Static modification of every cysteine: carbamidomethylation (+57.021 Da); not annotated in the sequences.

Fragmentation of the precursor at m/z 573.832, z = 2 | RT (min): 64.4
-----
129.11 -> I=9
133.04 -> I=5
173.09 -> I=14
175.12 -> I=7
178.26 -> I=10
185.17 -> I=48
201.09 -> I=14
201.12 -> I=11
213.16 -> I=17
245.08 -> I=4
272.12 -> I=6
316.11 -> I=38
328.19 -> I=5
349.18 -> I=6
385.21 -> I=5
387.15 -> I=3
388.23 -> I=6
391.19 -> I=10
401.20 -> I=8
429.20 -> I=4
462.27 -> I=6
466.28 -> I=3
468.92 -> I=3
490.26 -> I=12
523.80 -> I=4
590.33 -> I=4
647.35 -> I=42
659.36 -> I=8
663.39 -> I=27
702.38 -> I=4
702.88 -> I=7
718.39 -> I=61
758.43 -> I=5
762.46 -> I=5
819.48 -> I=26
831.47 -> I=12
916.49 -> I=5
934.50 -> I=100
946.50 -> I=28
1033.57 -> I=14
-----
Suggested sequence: IVGDVELFVR 0.80; or IVDGVELFVR 0.15
Precursor neutral mass: 1145.649 Da
Fragment matches under the best match: 175.12 -> y1, 185.17 -> a2, 213.16 -> b2, 272.12 -> internal VGD, 385.21 -> b4, 663.39 -> y5, 762.46 -> y6, 916.49 -> y8-H2O, 934.50 -> y8, 1033.57 -> y9

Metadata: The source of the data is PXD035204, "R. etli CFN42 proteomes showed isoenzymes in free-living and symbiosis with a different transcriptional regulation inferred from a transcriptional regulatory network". The origin of the sample is Rhizobium etli CFN 42. The sample: strain: CFN42; material: free-living cells; setting: free-living culture; time: 6 h growth; medium: minimal medium with ammonium chloride and succinate. The digest was prepared with trypsin. Precursors were fragmented using HCD; instrument: LTQ.